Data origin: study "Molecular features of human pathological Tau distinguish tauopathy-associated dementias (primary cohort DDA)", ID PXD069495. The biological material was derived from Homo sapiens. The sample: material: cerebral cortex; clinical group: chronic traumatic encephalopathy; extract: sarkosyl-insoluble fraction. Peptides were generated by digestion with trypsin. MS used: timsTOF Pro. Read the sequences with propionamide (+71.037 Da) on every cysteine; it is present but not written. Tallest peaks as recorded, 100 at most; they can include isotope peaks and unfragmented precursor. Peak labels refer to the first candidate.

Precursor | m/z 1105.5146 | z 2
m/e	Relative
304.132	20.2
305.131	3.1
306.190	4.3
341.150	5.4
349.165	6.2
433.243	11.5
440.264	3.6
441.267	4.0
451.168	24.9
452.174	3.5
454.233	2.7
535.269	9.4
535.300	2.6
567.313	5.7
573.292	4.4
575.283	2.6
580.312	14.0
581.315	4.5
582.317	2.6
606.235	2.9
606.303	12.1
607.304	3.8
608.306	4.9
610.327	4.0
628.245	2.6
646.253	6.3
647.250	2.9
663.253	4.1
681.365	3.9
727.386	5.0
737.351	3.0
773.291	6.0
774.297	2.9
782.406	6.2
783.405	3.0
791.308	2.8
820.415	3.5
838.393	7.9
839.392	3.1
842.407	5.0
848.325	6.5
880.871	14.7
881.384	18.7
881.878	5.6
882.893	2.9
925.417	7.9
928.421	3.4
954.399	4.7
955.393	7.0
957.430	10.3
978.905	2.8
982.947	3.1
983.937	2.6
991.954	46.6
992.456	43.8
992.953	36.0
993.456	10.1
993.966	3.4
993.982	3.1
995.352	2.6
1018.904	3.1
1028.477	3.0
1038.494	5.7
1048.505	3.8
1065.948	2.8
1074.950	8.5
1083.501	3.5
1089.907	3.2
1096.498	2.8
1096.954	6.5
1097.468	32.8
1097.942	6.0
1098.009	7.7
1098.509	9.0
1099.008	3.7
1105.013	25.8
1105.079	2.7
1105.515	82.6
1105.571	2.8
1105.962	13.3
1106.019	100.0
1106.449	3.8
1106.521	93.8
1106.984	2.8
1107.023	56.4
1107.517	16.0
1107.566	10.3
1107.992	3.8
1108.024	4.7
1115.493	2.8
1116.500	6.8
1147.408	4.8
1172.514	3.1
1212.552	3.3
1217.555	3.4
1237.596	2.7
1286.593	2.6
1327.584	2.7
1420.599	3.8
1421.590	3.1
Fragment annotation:
304.132: int TMA
349.165: y2
454.233: int PIEN
535.269: y4
567.313: b5
606.303: y5
607.304: y5 M+1
681.365: b6
737.351: y6
782.406: b7
783.405: b7 M+1
838.393: y7
839.392: y7 M+1
925.417: y8
982.947: y17-H2O(2+)
991.954: y17(2+)
992.456: y17(2+) M+1
992.953: y17(2+) M+2
993.456: y17(2+) M+3
1038.494: y9
1048.505: y18(2+)
1096.498: p-H2O(2+)
1105.515: p(2+)
1106.019: p(2+) M+1
1106.521: p(2+) M+2
1107.023: p(2+) M+3
1172.514: b10
1212.552: y10
1327.584: y11
Proposed sequence: NLPIENTTDCLSTMASVCR [very strong, 99%]
Precursor mass error: -1.4 ppm | Species: Homo sapiens | Observed mass: 2209.015 Da | Residues whose order the peaks leave open: P3-E5, S16-V17, C18-R19